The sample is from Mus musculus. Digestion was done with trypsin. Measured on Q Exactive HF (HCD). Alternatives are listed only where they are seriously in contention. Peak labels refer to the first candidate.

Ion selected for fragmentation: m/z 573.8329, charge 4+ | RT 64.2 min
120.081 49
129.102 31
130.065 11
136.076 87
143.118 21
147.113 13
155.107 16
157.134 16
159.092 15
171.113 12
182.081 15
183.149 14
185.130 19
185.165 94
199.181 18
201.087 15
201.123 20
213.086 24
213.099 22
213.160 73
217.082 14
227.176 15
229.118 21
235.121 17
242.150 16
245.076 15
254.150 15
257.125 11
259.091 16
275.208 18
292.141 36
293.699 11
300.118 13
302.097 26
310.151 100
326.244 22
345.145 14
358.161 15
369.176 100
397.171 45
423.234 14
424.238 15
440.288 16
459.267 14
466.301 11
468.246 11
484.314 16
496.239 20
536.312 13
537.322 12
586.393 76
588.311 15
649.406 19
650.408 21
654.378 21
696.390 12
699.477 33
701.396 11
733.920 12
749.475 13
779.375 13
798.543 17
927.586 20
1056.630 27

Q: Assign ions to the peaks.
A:
147.113: y(1)
275.208: y(2)
586.393: y(5)
293.699: y(5) 2+
699.477: y(6)
798.543: y(7)
927.586: y(8)
1056.630: y(9)
213.160: b(2)
326.244: b(3)
484.314: b(5)
696.390: b(7)
129.102: y(1)-H2O
466.301: b(5)-H2O
185.165: a(2)
300.118: int SPD
358.161: int VEE
440.288: int PTLK

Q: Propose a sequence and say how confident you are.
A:
  VLLASPDLQEAVEEVLPTLKK - high, 99%